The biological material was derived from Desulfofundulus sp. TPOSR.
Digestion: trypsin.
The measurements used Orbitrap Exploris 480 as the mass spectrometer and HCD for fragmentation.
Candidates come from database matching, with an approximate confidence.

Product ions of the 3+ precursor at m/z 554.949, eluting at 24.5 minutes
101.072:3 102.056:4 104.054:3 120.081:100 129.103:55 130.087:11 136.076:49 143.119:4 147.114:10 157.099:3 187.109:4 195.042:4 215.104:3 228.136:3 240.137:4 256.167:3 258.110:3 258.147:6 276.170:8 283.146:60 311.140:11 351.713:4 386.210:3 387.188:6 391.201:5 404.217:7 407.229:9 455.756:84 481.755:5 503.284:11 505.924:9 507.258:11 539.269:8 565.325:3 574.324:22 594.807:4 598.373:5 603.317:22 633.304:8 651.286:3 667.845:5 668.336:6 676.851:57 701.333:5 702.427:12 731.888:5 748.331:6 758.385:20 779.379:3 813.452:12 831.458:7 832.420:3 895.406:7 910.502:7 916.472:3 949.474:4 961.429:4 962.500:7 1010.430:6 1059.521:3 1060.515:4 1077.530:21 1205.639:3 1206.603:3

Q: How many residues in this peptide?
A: It contains 13 residues.

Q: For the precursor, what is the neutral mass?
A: Taking the proton mass 1.00728 off the m/z and then multiplying by 3 gives 1661.825 Da.

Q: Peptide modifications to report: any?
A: No, none to report.

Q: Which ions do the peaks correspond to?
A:
101.072  imm Q
102.056  imm E
104.054  imm M
120.081  imm F
129.103  y1-H2O
130.087  y1-NH3
136.076  imm Y
147.114  y1
228.136  VQ internal
258.110  QE internal
258.147  y2-H2O
276.170  FK internal
283.146  a2
311.140  b2
351.713  y6++
386.210  y3-H2O
387.188  y3-NH3
391.201  FKD internal
404.217  y3
407.229  y7-H2O++
481.755  y8++
503.284  y4
505.924  y12+++
539.269  y9++
574.324  y5
594.807  y10-NH3++
603.317  y10++
667.845  y11-H2O++
668.336  y11-NH3++
676.851  y11++
701.333  b5
758.385  y12++
813.452  y7-H2O
831.458  y7
962.500  y8
1059.521  y9-H2O
1077.530  y9

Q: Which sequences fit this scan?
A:
1) FYFKDMEKAVQEK (confident, 99%)
Further peaks fit a co-eluting peptide: VDFDTEMPR (2+), giving b2 215.104, y5 633.304, y6 748.331, y7 895.406, y8 1010.430